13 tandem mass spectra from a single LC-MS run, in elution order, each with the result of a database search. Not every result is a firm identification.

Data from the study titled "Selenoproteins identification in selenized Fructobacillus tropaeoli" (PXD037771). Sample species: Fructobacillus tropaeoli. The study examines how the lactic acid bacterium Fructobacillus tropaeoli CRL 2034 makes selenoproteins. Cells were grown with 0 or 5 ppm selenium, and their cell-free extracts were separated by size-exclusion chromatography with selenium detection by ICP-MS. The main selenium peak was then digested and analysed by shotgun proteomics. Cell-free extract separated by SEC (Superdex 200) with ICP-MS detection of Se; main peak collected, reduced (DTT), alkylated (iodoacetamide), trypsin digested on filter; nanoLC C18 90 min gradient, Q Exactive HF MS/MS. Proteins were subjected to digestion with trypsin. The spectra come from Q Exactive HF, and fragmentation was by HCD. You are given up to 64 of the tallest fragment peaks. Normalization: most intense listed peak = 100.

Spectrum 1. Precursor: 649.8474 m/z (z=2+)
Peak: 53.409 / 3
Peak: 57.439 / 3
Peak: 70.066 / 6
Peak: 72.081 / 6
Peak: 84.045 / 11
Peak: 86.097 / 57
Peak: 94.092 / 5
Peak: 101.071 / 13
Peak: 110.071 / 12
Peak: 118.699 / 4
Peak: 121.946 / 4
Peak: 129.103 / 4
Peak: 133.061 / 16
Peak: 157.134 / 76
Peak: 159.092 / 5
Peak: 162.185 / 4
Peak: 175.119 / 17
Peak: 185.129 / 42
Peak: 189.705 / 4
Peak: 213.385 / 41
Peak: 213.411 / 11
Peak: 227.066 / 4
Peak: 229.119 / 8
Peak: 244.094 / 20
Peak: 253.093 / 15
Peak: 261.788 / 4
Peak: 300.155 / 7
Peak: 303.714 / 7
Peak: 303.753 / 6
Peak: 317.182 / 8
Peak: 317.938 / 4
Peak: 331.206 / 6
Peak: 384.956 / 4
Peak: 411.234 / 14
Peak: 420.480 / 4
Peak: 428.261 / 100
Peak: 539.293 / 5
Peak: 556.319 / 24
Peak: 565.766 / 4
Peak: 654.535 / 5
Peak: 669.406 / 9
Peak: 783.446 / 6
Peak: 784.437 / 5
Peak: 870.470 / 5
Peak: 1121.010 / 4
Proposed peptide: ALDQSNIQPGVR picked at isotope +1, probability 0.99
Calculated monoisotopic mass: 1296.6786 Da
Explained intensity: 69%
Assigned peaks:
P immonium	70.066
V immonium	72.081
Q-NH3 immonium	84.045
L/I immonium	86.097
Q immonium	101.071
a2	157.134
y1	175.119
b2	185.129
int. LD	229.119
int. DQ	244.094
b3	300.155
y3	331.206
y4-NH3	411.234
y4	428.261
y5-NH3	539.293
y5	556.319
y6	669.406
y7	783.446
y8	870.470

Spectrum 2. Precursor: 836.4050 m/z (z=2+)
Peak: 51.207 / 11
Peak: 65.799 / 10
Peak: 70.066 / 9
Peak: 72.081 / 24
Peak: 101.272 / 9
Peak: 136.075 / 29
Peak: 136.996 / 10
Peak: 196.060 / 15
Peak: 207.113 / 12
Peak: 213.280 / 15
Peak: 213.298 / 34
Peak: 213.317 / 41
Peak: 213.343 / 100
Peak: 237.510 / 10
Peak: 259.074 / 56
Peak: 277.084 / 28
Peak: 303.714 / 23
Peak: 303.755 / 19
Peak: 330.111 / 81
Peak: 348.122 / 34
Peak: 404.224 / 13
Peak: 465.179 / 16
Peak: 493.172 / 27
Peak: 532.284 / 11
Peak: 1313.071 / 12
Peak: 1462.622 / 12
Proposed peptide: EM[Oxidation]AYASTGLTVQSAAR, probability 0.90
Calculated monoisotopic mass: 1670.7934 Da
Precursor error: +1.2 ppm
Explained intensity: 46%
Cleavage: one end was not made by the enzyme
Assigned peaks:
V immonium	72.081
Y immonium	136.075
b2-H2O	259.074
b2	277.084
b3-H2O	330.111
b3	348.122
y4	404.224
b4-H2O	493.172
y5	532.284

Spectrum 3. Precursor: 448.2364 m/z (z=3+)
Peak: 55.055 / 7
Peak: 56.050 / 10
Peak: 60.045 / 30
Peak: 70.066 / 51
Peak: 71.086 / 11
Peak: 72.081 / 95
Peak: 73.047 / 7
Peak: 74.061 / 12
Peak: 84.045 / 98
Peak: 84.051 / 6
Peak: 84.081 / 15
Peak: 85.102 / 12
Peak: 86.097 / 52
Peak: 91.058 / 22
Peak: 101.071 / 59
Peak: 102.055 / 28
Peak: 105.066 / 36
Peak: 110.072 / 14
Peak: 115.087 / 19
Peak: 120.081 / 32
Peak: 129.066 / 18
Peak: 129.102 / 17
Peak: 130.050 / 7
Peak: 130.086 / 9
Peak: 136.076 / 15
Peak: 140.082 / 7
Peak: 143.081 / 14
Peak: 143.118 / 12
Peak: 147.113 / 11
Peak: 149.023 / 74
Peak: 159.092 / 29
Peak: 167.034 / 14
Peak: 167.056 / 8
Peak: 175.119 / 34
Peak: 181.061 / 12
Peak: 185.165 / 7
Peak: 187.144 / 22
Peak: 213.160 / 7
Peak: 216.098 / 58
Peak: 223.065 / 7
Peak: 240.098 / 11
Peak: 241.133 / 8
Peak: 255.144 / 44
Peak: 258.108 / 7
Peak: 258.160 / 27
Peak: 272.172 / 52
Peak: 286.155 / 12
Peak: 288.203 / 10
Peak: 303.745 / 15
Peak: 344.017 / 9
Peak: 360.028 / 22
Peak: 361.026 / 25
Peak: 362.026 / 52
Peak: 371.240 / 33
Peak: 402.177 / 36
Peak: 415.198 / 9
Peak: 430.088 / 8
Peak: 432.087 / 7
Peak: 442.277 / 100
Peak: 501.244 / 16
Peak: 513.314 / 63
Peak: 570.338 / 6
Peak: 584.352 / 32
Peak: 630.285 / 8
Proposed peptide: SQWVEQAAAVPR picked at isotope +1, probability 0.99
Calculated monoisotopic mass: 1340.6837 Da
Explained intensity: 60%
Assigned peaks:
a1	60.045
P immonium	70.066
V immonium	72.081
E-H2O immonium	84.045
Q immonium	101.071
E immonium	102.055
int. AA-CO	115.087
int. AA	143.081
W immonium	159.092
y1	175.119
b2	216.098
int. EQ-H2O	240.098
y2-NH3	255.144
int. EQ	258.108
int. WV-CO	258.160
y2	272.172
int. WV	286.155
y3	371.240
b3	402.177
int. WVE	415.198
y4	442.277
b4	501.244
y5	513.314
y6	584.352
b5	630.285

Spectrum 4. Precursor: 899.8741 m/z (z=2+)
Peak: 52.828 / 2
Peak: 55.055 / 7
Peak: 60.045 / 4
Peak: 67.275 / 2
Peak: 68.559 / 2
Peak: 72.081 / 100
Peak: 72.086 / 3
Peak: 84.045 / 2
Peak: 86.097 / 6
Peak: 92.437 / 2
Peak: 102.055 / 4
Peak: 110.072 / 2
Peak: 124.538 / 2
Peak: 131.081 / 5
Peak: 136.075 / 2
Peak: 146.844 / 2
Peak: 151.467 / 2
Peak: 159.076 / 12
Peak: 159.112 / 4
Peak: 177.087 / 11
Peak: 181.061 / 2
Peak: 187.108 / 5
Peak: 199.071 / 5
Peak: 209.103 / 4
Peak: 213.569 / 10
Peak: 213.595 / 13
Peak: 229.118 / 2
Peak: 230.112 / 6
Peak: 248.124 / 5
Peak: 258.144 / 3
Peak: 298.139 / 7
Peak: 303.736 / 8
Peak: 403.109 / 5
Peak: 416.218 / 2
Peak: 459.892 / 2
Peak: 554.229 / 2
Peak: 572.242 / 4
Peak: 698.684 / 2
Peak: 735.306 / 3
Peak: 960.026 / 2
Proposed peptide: HADTFYGDDDVESVASA, probability 0.85
Calculated monoisotopic mass: 1797.7330 Da
Precursor error: +0.4 ppm
Explained intensity: 68%
Cleavage: one end was not made by the enzyme
Assigned peaks:
S immonium	60.045
V immonium	72.081
E-H2O immonium	84.045
E immonium	102.055
H immonium	110.072
Y immonium	136.075
y2-H2O	159.076
int. SV-CO	159.112
y2	177.087
int. SV	187.108
b2	209.103
int. VE	229.118
y3-H2O	230.112
y3	248.124
int. SVA	258.144
int. GDDD	403.109
y5-H2O	416.218
b5-H2O	554.229
b5	572.242
b6	735.306

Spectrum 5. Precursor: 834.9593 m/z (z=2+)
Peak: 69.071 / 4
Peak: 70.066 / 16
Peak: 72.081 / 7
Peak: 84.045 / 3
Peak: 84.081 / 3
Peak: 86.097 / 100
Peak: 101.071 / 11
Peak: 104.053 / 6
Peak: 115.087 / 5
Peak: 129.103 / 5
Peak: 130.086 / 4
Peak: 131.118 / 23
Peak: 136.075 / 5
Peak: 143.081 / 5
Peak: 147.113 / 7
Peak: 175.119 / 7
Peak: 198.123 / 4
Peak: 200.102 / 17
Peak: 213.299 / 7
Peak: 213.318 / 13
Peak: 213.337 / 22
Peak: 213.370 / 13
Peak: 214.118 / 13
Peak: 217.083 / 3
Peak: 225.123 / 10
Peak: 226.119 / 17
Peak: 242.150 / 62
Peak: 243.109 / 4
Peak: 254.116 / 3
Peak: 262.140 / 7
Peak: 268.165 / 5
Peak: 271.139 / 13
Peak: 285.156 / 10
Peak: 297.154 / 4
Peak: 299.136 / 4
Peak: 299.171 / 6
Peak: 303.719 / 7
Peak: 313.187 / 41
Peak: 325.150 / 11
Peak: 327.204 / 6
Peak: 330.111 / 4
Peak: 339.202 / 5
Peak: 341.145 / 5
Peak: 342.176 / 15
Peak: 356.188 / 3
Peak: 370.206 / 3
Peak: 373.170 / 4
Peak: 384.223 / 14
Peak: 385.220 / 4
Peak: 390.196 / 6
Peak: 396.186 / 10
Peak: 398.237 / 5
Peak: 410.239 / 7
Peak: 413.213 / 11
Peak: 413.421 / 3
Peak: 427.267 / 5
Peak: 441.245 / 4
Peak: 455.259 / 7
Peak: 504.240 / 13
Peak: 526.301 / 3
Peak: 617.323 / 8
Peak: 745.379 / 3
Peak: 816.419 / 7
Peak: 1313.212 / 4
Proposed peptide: IQAAAAQVVAQINQDK picked at isotope +1, probability 0.99
Calculated monoisotopic mass: 1666.9002 Da
Explained intensity: 65%
Assigned peaks:
V immonium	72.081
Q-NH3 immonium	84.045
K-NH3 immonium	84.081
L/I immonium	86.097
Q immonium	101.071
int. AA-CO	115.087
y1-H2O	129.103
y1-NH3	130.086
int. AA	143.081
y1	147.113
int. QA	200.102
int. AAA	214.118
b2-NH3	225.123
b2	242.150
int. NQ	243.109
y2	262.140
int. QAA	271.139
int. AAAA	285.156
int. AQV	299.171
b3	313.187
int. QVV	327.204
int. QAAA	342.176
int. AAQV	370.206
y3-NH3	373.170
b4	384.223
y3	390.196
int. AQVV	398.237
a5	427.267
b5	455.259
y4	504.240
b6	526.301
y5	617.323
y6	745.379
y7	816.419

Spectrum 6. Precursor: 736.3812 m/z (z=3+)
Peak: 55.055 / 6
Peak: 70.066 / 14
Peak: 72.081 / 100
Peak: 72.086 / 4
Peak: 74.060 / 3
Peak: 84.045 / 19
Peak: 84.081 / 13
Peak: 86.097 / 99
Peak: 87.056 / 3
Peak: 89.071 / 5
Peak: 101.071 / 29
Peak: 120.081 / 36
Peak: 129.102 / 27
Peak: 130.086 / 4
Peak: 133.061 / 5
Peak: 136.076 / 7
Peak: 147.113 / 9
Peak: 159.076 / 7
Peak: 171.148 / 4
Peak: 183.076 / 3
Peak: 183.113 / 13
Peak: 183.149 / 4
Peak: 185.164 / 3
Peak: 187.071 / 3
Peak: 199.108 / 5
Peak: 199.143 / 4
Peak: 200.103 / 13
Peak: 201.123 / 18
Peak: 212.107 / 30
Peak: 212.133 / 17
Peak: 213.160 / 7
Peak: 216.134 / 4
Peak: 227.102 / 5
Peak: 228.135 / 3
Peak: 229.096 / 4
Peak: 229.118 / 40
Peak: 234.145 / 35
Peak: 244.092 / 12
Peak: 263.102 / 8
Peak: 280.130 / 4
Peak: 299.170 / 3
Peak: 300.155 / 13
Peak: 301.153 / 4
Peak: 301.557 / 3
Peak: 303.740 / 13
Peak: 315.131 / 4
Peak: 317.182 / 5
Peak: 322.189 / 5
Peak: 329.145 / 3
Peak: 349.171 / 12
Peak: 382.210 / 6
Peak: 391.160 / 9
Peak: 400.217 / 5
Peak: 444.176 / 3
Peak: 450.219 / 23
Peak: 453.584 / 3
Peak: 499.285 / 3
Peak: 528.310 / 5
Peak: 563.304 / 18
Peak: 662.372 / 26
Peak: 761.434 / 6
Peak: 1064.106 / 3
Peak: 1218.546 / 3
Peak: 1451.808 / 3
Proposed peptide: LDAQEGDKVVFDQVVLTDSK picked at isotope +1, probability 0.90
Calculated monoisotopic mass: 2205.1165 Da
Explained intensity: 77%
Assigned peaks:
V immonium	72.081
y1²⁺	74.060
E-H2O immonium	84.045
K-NH3 immonium	84.081
L/I immonium	86.097
Q immonium	101.071
F immonium	120.081
y1-H2O	129.102
y1-NH3	130.086
y1	147.113
int. DA-CO	159.076
int. VV-CO	171.148
int. VL-CO	185.164
int. DA	187.071
int. VV	199.143
int. AQ	200.103
a2	201.123
int. VL	213.160
y2-H2O	216.134
int. QV	228.135
b2	229.118
y2	234.145
int. DQ	244.092
int. FD	263.102
b3	300.155
int. GDK	301.153
int. DAQ	315.131
int. AQE	329.145
y3	349.171
int. FDQ	391.160
int. GDKV	400.217
int. DAQE	444.176
y4	450.219
y5	563.304
y6	662.372
y7	761.434

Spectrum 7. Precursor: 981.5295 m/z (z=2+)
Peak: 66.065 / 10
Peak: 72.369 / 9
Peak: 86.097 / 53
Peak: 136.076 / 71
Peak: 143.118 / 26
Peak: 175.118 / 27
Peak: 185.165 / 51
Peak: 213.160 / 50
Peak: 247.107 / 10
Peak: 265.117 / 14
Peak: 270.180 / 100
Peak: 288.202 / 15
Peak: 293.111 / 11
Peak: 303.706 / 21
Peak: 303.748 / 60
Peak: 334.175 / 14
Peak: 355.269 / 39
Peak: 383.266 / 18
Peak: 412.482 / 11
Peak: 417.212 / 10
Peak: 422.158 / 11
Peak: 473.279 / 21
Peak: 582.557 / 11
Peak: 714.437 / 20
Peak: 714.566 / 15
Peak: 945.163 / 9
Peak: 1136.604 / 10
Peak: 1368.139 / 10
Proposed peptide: LVGIYTAGSQQEGALGQIR picked at isotope +1, probability 0.90
Calculated monoisotopic mass: 1960.0378 Da
Explained intensity: 69%
Assigned peaks:
L/I immonium	86.097
Y immonium	136.076
y1	175.118
a2	185.165
b2	213.160
int. YT-H2O	247.107
int. YT	265.117
b3	270.180
y2	288.202
int. GIY	334.175
a4	355.269
b4	383.266
y4	473.279
y7	714.437

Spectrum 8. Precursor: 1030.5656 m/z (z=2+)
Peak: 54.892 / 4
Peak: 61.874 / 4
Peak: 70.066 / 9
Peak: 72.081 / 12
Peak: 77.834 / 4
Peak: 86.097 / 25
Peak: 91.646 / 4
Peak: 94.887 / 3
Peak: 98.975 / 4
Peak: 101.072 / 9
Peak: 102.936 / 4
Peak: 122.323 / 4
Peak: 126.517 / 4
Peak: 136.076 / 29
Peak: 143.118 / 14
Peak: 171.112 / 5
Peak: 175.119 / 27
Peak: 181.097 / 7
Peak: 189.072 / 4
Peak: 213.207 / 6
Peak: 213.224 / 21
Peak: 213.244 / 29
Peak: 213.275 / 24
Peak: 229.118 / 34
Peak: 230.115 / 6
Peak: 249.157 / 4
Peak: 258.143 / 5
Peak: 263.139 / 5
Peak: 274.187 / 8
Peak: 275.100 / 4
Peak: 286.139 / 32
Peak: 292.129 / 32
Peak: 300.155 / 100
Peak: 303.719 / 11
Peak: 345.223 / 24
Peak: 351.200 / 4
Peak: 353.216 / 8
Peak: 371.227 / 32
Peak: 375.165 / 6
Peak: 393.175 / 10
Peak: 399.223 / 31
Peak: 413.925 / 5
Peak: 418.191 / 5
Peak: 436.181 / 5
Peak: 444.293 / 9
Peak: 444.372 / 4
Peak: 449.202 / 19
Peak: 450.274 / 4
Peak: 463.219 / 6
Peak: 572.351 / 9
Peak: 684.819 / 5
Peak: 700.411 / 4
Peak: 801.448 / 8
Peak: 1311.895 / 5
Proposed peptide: IDAVYQTGPSLLTQQVAVR picked at isotope +1, probability 0.99
Calculated monoisotopic mass: 2058.1110 Da
Explained intensity: 70%
Assigned peaks:
P immonium	70.066
V immonium	72.081
L/I immonium	86.097
Q immonium	101.072
Y immonium	136.076
int. AV-CO	143.118
int. AV	171.112
y1	175.119
b2	229.118
int. QT	230.115
int. VY	263.139
y2	274.187
int. DAV	286.139
int. YQ	292.129
b3	300.155
y3	345.223
a4	371.227
int. YQT-H2O	375.165
int. YQT	393.175
b4	399.223
y4	444.293
int. DAVY	449.202
y5	572.351
y6	700.411

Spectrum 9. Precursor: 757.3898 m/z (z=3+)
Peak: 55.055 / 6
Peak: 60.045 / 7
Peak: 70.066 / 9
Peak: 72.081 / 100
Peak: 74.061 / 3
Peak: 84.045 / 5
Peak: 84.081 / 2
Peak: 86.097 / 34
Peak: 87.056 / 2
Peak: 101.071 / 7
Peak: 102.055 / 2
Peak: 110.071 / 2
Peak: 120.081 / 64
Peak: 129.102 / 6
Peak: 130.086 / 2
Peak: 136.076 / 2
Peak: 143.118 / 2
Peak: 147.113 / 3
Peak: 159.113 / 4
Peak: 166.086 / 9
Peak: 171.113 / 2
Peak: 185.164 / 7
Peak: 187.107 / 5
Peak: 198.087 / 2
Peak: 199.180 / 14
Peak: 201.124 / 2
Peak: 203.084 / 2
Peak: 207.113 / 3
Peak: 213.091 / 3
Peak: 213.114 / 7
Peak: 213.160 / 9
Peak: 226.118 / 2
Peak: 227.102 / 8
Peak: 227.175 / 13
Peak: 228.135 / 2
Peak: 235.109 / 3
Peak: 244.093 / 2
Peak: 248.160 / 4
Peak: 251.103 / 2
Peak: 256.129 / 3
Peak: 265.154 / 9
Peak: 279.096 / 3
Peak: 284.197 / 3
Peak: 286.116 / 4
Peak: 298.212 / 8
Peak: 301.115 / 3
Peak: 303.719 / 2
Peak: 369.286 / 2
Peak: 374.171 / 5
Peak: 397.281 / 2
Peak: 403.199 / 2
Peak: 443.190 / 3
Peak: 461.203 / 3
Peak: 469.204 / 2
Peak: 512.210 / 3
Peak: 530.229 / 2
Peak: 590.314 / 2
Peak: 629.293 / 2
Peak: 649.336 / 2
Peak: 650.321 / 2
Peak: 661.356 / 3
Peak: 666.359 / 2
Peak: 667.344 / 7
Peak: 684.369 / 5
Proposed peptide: ILAVNGQSVQSFTDFANEVTK picked at isotope +2, probability 0.55
Assigned peaks:
S immonium	60.045
V immonium	72.081
y1²⁺	74.061
E-H2O immonium	84.045
K-NH3 immonium	84.081
L/I immonium	86.097
N immonium	87.056
Q immonium	101.071
E immonium	102.055
F immonium	120.081
y1-H2O	129.102
y1-NH3	130.086
int. AV-CO	143.118
y1	147.113
int. SV-CO	159.113
int. AV	171.113
int. SV	187.107
a2	199.180
int. VT	201.124
int. SF-CO	207.113
b2	227.175
int. VQ	228.135
int. SF	235.109
int. NE	244.093
y2	248.160
int. LAV	284.197
b3	298.212
a4	369.286
b4	397.281
y5	590.314
y6	661.356

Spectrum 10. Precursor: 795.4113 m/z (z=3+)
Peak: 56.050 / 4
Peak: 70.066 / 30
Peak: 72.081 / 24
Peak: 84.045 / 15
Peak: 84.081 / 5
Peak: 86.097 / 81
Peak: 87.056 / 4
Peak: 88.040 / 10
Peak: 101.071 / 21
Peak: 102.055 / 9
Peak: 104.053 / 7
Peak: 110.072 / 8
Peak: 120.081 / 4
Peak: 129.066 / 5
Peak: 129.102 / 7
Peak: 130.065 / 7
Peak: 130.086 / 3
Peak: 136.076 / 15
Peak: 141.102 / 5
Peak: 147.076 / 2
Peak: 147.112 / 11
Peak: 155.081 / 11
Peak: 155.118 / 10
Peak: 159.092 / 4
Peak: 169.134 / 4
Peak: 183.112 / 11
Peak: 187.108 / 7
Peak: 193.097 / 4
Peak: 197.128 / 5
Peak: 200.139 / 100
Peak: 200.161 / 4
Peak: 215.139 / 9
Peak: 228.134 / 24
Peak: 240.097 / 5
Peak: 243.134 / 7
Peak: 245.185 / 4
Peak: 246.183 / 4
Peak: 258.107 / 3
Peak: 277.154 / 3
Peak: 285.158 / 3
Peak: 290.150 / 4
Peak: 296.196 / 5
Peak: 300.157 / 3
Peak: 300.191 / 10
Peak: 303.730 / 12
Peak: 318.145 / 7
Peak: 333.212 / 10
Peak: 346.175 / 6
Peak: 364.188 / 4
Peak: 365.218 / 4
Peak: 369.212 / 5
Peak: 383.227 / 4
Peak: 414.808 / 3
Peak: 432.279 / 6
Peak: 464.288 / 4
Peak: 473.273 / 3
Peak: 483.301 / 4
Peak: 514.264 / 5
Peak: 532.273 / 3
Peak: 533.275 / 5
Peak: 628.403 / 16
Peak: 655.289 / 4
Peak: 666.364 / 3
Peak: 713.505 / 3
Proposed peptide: NIGEIMHSWLEQPGYPVVSVK picked at isotope +1, probability 0.70
Assigned peaks:
P immonium	70.066
V immonium	72.081
E-H2O immonium	84.045
K-NH3 immonium	84.081
L/I immonium	86.097
a1	87.056
Q immonium	101.071
E immonium	102.055
M immonium	104.053
H immonium	110.072
y1-H2O	129.102
y1-NH3	130.086
Y immonium	136.076
y1	147.112
int. PG	155.081
W immonium	159.092
int. PV-CO	169.134
int. VS	187.108
int. PV	197.128
a2	200.139
int. EI-CO	215.139
b2	228.134
int. EQ-H2O	240.097
int. EI	243.134
y2	246.183
int. EQ	258.107
b3	285.158
int. PVV	296.196
int. IGE	300.157
int. PGY	318.145
y3	333.212
int. PVVS	383.227
y4	432.279
y9²⁺	473.273
int. PGYPV	514.264
y6	628.403

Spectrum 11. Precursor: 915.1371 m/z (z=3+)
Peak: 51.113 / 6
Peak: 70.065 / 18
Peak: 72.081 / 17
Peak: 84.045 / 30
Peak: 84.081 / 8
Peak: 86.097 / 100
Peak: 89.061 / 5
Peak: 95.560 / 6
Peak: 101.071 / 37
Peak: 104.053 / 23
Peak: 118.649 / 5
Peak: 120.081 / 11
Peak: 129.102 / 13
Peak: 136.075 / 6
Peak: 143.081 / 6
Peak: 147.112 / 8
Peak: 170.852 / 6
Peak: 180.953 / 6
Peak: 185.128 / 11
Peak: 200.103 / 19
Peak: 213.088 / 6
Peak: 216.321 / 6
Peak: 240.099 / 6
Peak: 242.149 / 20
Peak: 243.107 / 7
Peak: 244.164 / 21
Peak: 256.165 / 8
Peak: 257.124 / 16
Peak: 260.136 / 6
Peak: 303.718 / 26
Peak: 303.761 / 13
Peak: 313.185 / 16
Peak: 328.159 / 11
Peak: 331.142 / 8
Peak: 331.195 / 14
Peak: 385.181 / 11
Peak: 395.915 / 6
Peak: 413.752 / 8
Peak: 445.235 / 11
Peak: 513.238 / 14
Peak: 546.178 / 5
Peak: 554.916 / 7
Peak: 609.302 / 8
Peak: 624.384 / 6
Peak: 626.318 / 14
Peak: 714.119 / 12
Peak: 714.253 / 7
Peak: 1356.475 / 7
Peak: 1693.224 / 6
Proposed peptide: AANQQIEAMQAQLAALQAGELFNSPK picked at isotope +1, probability 0.90
Calculated monoisotopic mass: 2741.3807 Da
Explained intensity: 72%
Assigned peaks:
P immonium	70.065
E-H2O immonium	84.045
K-NH3 immonium	84.081
L/I immonium	86.097
Q immonium	101.071
M immonium	104.053
F immonium	120.081
y1-H2O	129.102
b2	143.081
y1	147.112
int. LA	185.128
int. QA	200.103
b3-NH3	240.099
int. QI	242.149
int. NQ	243.107
y2	244.164
int. LAA	256.165
b3	257.124
y3-H2O	313.185
int. QAQ	328.159
int. AMQ	331.142
y3	331.195
b4	385.181
y4	445.235
b5	513.238
b6-NH3	609.302
b6	626.318

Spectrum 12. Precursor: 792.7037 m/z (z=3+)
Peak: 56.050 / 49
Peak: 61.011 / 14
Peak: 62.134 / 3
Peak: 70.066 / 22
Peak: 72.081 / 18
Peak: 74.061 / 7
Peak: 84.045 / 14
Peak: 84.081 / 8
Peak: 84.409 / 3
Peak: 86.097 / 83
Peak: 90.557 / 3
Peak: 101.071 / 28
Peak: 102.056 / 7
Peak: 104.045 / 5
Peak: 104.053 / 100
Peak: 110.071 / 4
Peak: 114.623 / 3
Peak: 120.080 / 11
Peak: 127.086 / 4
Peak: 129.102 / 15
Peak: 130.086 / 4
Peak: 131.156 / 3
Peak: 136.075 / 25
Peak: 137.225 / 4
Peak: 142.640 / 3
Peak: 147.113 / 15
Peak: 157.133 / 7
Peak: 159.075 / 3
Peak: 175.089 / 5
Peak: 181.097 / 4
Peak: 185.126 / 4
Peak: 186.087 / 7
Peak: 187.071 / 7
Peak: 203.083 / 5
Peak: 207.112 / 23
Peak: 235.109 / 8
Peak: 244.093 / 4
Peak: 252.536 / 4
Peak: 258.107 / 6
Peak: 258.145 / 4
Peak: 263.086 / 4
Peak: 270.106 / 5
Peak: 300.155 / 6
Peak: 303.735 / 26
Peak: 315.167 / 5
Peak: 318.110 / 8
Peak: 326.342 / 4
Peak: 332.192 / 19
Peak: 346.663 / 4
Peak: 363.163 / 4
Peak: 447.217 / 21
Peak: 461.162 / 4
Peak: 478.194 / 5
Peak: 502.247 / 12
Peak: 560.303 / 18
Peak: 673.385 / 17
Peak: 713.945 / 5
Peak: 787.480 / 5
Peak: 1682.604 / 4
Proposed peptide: AYQDYADATAMMADALILDGQK picked at isotope +1, probability 0.90
Calculated monoisotopic mass: 2374.0821 Da
Explained intensity: 68%
Assigned peaks:
y1²⁺	74.061
Q-NH3 immonium	84.045
K-NH3 immonium	84.081
L/I immonium	86.097
Q immonium	101.071
M immonium	104.053
y1-H2O	129.102
y1-NH3	130.086
Y immonium	136.075
y1	147.113
int. AL-CO	157.133
int. AD-CO	159.075
int. AM-CO	175.089
int. AL	185.126
int. GQ	186.087
int. AD	187.071
int. AM	203.083
a2	207.112
b2	235.109
int. QD	244.093
int. ADA	258.107
y2-NH3	258.145
int. MM	263.086
int. DAL	300.155
y3-NH3	315.167
int. MAD	318.110
y3	332.192
b3	363.163
y4	447.217
b4-NH3	461.162
b4	478.194
y5	560.303
y6	673.385

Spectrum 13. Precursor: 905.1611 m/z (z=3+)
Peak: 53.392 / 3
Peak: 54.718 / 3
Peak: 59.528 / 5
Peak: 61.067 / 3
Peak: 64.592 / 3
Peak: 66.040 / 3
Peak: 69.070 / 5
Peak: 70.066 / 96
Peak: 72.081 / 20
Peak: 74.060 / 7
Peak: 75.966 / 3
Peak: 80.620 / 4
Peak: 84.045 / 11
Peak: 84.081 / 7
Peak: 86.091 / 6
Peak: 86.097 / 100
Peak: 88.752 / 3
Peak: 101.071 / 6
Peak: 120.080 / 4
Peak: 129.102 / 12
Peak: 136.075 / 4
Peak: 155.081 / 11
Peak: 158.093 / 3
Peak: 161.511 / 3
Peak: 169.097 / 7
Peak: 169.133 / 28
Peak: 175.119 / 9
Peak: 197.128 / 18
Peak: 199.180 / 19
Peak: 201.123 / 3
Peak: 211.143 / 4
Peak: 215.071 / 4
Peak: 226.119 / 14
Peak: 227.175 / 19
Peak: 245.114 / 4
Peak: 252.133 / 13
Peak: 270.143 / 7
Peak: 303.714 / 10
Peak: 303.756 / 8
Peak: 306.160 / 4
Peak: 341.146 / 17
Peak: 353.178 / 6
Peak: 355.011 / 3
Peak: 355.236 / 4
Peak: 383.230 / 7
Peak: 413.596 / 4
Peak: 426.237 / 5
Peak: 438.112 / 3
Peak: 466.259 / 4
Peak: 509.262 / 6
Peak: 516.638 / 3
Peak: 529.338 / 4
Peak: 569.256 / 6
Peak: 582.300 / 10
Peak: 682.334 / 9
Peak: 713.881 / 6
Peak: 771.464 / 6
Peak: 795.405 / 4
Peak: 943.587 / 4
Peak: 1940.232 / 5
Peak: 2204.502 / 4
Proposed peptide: LILSSGVTPATIPVPGADLDNVYLMR picked at isotope +1, probability 0.50
Assigned peaks:
P immonium	70.066
V immonium	72.081
T immonium	74.060
L/I immonium	86.097
Y immonium	136.075
int. PG	155.081
y1-NH3	158.093
int. PA	169.097
int. PV-CO	169.133
y1	175.119
int. PV	197.128
a2	199.180
int. LS	201.123
int. IP	211.143
int. PGA	226.119
b2	227.175
int. TPA-H2O	252.133
int. TPA	270.143
y2	306.160
int. PGAD	341.146
int. PATI	383.230
int. PGADLD	569.256
y4	582.300
y12²⁺	682.334
b8	771.464
y6	795.405